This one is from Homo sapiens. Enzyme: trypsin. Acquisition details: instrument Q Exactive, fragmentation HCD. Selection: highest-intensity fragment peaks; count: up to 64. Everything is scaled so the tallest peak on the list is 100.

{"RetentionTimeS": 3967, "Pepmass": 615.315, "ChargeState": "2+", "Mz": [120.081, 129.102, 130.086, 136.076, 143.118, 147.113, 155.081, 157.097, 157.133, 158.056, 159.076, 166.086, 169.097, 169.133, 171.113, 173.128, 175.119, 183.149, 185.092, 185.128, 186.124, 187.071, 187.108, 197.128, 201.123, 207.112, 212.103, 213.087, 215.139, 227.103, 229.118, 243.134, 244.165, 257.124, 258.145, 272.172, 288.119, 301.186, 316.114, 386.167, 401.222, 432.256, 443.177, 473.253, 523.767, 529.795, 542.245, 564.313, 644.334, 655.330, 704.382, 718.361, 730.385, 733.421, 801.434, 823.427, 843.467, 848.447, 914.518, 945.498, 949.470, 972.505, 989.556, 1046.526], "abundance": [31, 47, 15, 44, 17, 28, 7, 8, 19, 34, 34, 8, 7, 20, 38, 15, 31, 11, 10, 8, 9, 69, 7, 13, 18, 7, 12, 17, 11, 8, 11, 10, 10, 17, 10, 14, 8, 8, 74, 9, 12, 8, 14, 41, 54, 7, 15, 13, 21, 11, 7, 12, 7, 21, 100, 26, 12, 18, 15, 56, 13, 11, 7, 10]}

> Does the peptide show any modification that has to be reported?
No, none.

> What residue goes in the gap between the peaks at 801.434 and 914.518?
Between the peaks lies a gap of 113.084, matching leucine or isoleucine (L/I), for which the residue mass is 113.084.

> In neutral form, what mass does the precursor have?
Applying (m/z − 1.00728) × 2 yields 1228.615 Da.

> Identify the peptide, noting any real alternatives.
DAELPSEEVLK
Probability correct: 0.99

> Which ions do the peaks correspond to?
147.113 → y1
704.382 → y6
801.434 → y7
401.222 → y7++
914.518 → y8
187.071 → b2
316.114 → b3
129.102 → y1-H2O
130.086 → y1-NH3
159.076 → a2
288.119 → a3
443.177 → PSEE internal
542.245 → PSEEV internal
655.330 → PSEEVL internal